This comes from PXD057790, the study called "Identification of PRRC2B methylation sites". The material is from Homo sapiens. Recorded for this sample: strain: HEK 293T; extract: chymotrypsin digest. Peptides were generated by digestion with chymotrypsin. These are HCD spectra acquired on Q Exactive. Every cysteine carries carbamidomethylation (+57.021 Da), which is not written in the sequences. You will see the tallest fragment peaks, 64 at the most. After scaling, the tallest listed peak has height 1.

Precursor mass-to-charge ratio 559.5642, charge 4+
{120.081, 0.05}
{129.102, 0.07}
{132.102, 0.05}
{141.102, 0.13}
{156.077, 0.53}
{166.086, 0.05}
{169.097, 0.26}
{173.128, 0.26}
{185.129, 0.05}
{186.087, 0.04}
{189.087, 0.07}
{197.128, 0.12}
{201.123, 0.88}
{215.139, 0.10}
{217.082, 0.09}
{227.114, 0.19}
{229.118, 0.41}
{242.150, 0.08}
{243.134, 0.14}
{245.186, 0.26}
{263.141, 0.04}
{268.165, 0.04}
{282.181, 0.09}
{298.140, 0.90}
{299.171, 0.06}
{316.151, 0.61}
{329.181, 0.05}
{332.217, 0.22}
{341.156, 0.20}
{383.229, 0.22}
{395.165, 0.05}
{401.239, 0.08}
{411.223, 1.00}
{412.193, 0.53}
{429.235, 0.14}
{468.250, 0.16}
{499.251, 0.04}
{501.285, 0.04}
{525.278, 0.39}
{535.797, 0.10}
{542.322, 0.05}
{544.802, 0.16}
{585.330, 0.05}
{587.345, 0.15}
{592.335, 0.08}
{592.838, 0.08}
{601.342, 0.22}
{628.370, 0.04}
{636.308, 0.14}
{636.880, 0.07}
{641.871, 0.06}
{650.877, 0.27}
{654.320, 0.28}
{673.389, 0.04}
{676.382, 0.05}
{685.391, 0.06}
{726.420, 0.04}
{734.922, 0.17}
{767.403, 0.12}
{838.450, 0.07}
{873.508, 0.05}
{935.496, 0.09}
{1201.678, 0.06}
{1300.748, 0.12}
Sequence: SEKKISSIQSIVPALEIANAH
Confidence in the match: 99%
Modifications: none
Chemical formula: C98H167N27O32
Calculated monoisotopic mass: 2234.2270 Da
Bonds covered: 15 of 20
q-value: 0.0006
From protein: 60 kDa heat shock protein, mitochondrial (HSPD1, P10809)
Neutral mass: 2234.228 Da
Order not shown by the fragments: S1-E2, K3-S6, S7-I8
Peak assignments: {"411.223": "internal PALE", "201.123": "internal IS", "156.077": "y1", "412.193": "y4", "525.278": "y5", "654.320": "y6", "650.877": "b12++", "169.097": "internal PA", "173.128": "internal IS-CO", "601.342": "b11++", "341.156": "y3", "227.114": "y2", "734.922": "b14++", "468.250": "y9++", "544.802": "b10++", "636.308": "y6-H2O", "243.134": "internal LE", "141.102": "internal PA-CO", "767.403": "y7", "1300.748": "b12", "197.128": "internal VP", "535.797": "b10-H2O++", "215.139": "internal LE-CO", "935.496": "y9", "217.082": "b2", "282.181": "internal PAL", "592.838": "b11-H2O++ 13C", "242.150": "internal IQ", "592.335": "b11-H2O++", "401.239": "internal ISSI", "189.087": "a2", "838.450": "y8", "641.871": "b12-H2O++", "299.171": "internal IAN", "1201.678": "b11", "873.508": "b8", "329.181": "internal SIQ", "185.129": "internal AL", "395.165": "y4-NH3", "263.141": "y5++", "268.165": "internal VPA", "186.087": "internal AN", "501.285": "b9++", "673.389": "b6"}